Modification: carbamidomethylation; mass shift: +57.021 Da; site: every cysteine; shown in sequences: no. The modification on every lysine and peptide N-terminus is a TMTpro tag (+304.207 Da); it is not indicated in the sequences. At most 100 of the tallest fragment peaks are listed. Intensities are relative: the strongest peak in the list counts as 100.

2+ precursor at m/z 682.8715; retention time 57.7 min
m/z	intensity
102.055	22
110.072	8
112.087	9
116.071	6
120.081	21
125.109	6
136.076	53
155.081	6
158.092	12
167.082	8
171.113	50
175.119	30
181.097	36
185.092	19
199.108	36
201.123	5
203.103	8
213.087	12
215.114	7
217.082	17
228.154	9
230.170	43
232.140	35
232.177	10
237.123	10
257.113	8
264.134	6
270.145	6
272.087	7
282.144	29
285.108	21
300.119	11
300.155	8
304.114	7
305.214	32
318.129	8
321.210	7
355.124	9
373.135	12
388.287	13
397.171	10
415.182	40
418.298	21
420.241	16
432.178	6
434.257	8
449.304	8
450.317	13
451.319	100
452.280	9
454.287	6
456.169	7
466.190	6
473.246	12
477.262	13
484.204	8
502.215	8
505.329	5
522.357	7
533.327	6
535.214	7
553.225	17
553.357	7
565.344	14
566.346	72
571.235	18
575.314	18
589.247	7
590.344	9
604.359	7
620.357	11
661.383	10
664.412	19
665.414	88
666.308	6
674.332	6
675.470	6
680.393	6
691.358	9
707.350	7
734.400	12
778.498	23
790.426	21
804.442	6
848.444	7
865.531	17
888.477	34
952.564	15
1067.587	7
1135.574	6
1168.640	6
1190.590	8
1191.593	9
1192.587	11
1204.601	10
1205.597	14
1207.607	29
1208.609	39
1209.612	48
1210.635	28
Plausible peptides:
1. GDLAELTEGR [0.90]
PTMs: only the fixed ones; Elemental formula: C51[13C]7H98N14[15N]2O21; Monoisotopic mass: 1363.7268 Da; Precursor error: +1.2 ppm; Matched intensity: 15%; Bonds covered: 6 of 9; Neutral mass: 1363.728 Da
Fragment matches:
175.12,y1
232.14,y2
575.31,y5
888.48,y8
477.26,b2
590.34,b3
661.38,b4
790.43,b5
158.09,y1-NH3
215.11,y2-NH3
102.06,immonium E
112.09,immonium R-NH3
305.21,cleaved tag

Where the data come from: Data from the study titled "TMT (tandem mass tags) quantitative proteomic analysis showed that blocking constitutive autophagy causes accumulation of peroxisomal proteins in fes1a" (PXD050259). Source organism: Arabidopsis thaliana. Protease for the digest: trypsin. These are HCD spectra acquired on Q Exactive HF.